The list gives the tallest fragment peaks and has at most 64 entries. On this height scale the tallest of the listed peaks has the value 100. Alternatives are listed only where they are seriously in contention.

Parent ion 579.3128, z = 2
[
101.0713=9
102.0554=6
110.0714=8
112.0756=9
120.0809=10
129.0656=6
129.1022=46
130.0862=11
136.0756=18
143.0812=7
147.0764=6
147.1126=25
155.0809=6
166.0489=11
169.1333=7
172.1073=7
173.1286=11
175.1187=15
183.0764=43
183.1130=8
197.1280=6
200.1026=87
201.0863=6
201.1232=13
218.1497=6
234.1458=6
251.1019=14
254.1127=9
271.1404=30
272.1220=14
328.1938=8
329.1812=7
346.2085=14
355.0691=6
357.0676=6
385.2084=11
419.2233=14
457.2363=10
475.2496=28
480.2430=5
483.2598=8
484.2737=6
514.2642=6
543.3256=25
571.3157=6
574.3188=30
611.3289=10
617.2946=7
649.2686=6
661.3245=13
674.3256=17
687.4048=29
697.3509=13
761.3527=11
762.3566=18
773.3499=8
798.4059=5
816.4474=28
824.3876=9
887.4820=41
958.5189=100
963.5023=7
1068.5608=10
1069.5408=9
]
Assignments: 147.1126 (y1+ +K) | 218.1497 (y2+ +A) | 346.2085 (y3+ +Q) | 475.2496 (y4+ +E) | 574.3188 (y5+ +V) | 687.4048 (y6+ +I) | 816.4474 (y7+ +E) | 887.4820 (y8+ +A) | 958.5189 (y9+ +A) | 200.1026 (b2+ +AQ) | 271.1404 (b3+ +A) | 129.1022 (y1-H2O+) | 130.0862 (y1-NH3+) | 201.1232 (y2-NH3+) | 329.1812 (y3-NH3+) | 457.2363 (y4-H2O+) | 1068.5608 (y10-H2O+) | 183.0764 (b2-NH3+) | 254.1127 (b3-NH3+) | 172.1073 (a2+) | 143.0812 (internal-AA) | 201.0863 (internal-AE) | 272.1220 (internal-AAE) | 385.2084 (internal-AAEI) | 101.0713 (imm. Q) | 102.0554 (imm. E)
Best match: AQAAEIVEQAK (prob. 99%)
Modified residues: none; Formula: C49H84N14O18; Theoretical neutral mass: 1156.6088 Da; Precursor mass error: +1.9 ppm; Matched intensity: 63%; Bond coverage: 9 of 10; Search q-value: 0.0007

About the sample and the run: enzyme=trypsin. Processing: isotope clusters collapsed and converted to charge 1; other peaks left as measured.